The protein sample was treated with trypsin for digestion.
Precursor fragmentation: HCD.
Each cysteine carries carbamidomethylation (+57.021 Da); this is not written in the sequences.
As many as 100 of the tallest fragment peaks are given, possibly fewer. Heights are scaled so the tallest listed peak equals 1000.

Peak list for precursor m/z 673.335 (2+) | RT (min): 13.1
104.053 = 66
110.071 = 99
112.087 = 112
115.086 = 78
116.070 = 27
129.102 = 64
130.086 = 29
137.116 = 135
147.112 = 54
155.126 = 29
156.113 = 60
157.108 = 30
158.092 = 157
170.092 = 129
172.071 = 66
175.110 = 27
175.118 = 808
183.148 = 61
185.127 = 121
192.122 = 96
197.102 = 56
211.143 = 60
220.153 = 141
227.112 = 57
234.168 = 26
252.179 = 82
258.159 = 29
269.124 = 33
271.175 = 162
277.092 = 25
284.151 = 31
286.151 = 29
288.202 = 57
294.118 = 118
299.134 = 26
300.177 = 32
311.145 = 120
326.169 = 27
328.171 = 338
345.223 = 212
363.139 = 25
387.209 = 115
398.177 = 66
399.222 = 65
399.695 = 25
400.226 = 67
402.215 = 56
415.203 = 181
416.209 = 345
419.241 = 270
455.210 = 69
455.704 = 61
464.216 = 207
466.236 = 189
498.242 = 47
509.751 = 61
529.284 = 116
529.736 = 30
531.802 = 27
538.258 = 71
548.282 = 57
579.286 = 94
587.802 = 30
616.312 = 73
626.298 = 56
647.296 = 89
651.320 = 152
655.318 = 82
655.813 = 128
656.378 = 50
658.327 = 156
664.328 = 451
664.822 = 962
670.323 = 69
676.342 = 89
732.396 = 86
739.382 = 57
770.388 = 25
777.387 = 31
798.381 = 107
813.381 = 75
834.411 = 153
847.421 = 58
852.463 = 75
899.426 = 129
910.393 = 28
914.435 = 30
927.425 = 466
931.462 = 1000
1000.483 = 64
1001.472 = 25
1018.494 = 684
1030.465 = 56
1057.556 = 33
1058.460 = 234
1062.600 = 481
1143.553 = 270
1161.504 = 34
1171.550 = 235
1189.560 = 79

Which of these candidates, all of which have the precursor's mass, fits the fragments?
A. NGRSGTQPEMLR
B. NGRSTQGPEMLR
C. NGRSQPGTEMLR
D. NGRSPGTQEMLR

D (NGRSPGTQEMLR).

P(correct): 0.99
Ions assigned: 104.053 is immonium M, 112.087 is immonium R-NH3, 157.108 is y1-H2O, 158.092 is y1-NH3, 172.071 is b2, 175.118 is y1, 271.175 is y2-NH3, 288.202 is y2, 300.177 is a3, 311.145 is b3-NH3, 328.171 is b3, 387.209 is a4, 398.177 is b4-NH3, 399.695 is b8++, 402.215 is y3-NH3, 415.203 is b4, 419.241 is y3, 455.210 is b9-H2O++, 455.704 is b9-NH3++, 464.216 is b9++, 466.236 is y8++, 509.751 is y9++, 529.736 is b10++, 548.282 is y4, 579.286 is y10-NH3++, 587.802 is y10++, 616.312 is y11++, 658.327 is y5-H2O, 664.328 is precursor-H2O++, 664.822 is precursor-NH3++, 670.323 is b7, 676.342 is y5, 770.388 is a8, 777.387 is y6, 798.381 is b8, 834.411 is y7, 899.426 is a9, 910.393 is b9-NH3, 914.435 is y8-NH3, 927.425 is b9, 931.462 is y8, 1000.483 is y9-H2O, 1001.472 is y9-NH3, 1018.494 is y9, 1030.465 is a10, 1058.460 is b10, 1143.553 is a11, 1171.550 is b11